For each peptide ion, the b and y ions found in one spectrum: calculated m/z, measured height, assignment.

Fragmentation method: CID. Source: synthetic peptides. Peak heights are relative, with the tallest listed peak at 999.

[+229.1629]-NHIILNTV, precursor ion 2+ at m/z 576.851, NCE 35
(219.134 30) "y2+"
(333.177 50) "y3+"
(344.213 10) "b1+"
(354.224 200) "b4++"
(410.766 280) "b5++"
(446.261 80) "y4+"
(467.787 879) "b6++"
(481.272 100) "b2+"
(518.311 999) "b7++"
(559.345 220) "y5+"
(594.356 240) "b3+"
(672.429 10) "y6+"
(707.440 599) "b4+"
(820.524 470) "b5+"
(934.567 70) "b6+"

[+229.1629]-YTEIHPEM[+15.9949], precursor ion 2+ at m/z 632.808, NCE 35
(295.096 20) "y2+"
(392.149 549) "y3+"
(393.234 80) "b1+"
(437.237 100) "b5++"
(485.763 40) "b6++"
(494.281 70) "b2+"
(529.208 40) "y4+"
(550.285 480) "b7++"
(623.324 549) "b3+"
(642.292 50) "y5+"
(736.408 240) "b4+"
(872.382 50) "y7+"
(873.467 999) "b5+"
(970.520 20) "b6+"
(1099.562 20) "b7+"

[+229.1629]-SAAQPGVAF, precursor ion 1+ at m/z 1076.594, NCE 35
(317.202 30) "b1+"
(388.239 90) "b2+"
(459.276 170) "b3+"
(490.266 60) "y5+"
(587.335 999) "b4+"
(618.325 10) "y6+"
(684.388 20) "b5+"
(741.409 140) "b6+"
(840.478 589) "b7+"
(911.515 529) "b8+"

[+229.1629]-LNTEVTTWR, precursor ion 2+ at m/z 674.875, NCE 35
(343.254 350) "b1+"
(361.198 110) "y2+"
(446.730 20) "y7++"
(457.297 250) "b2+"
(462.246 100) "y3+"
(558.345 200) "b3+"
(563.294 140) "y4+"
(662.362 919) "y5+"
(687.387 999) "b4+"
(786.456 679) "b5+"
(791.405 230) "y6+"
(887.504 549) "b6+"
(892.452 290) "y7+"
(988.551 589) "b7+"
(1006.495 969) "y8+"
(1174.631 190) "b8+"

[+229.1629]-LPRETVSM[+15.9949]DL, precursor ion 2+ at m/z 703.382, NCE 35
(247.129 10) "y2+"
(343.254 120) "b1+"
(394.164 10) "y3+"
(413.753 20) "b5++"
(463.287 40) "b6++"
(481.196 20) "y4+"
(506.803 30) "b7++"
(580.265 140) "y5+"
(596.408 30) "b3+"
(637.834 999) "b9++"
(681.312 220) "y6+"
(725.451 30) "b4+"
(810.355 10) "y7+"
(826.498 10) "b5+"
(925.567 30) "b6+"
(1012.599 20) "b7+"
(1063.509 190) "y9+"

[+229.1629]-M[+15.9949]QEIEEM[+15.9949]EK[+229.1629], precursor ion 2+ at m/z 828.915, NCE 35
(376.276 999) "y1+"
(377.206 324) "b1+"
(391.202 81) "y4++"
(505.318 405) "y2+"
(634.307 513) "b3+"
(652.354 648) "y3+"
(747.391 486) "b4+"
(781.396 540) "y4+"
(876.433 540) "b5+"
(910.439 540) "y5+"
(1005.476 702) "b6+"
(1023.523 648) "y6+"
(1152.566 270) "y7+"
(1280.624 324) "y8+"
(1281.554 567) "b8+"

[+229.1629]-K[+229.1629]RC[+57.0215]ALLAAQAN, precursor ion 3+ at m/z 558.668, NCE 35
(204.098 33) "y2+"
(332.156 11) "y3+"
(487.802 22) "b4++"
(544.287 65) "y10++"
(587.315 11) "y6+"
(600.886 152) "b6++"
(636.405 174) "b7++"
(671.923 586) "b8++"
(700.399 22) "y7+"
(735.953 999) "b9++"
(771.436 641) "y8+"